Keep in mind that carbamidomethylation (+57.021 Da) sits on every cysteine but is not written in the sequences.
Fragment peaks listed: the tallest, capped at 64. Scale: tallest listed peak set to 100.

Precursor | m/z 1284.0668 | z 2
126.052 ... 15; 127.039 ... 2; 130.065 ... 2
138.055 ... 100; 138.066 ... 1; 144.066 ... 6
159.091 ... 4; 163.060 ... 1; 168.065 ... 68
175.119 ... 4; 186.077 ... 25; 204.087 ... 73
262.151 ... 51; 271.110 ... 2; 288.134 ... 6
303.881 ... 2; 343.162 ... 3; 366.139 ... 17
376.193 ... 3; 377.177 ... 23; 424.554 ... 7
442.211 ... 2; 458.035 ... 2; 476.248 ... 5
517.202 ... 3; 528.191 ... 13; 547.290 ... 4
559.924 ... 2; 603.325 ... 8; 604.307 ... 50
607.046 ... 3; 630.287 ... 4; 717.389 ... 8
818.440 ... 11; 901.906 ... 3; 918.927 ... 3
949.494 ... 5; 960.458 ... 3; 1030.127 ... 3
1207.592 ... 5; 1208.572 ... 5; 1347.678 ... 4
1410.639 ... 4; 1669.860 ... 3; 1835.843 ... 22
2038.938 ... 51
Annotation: -
Shortlist: no reliable match
Neutral mass: 2566.119 Da

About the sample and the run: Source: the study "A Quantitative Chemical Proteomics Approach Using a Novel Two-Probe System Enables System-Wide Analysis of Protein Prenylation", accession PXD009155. Species listed for the study: Homo sapiens and Mus musculus. Digest: trypsin. Spectra from Q Exactive.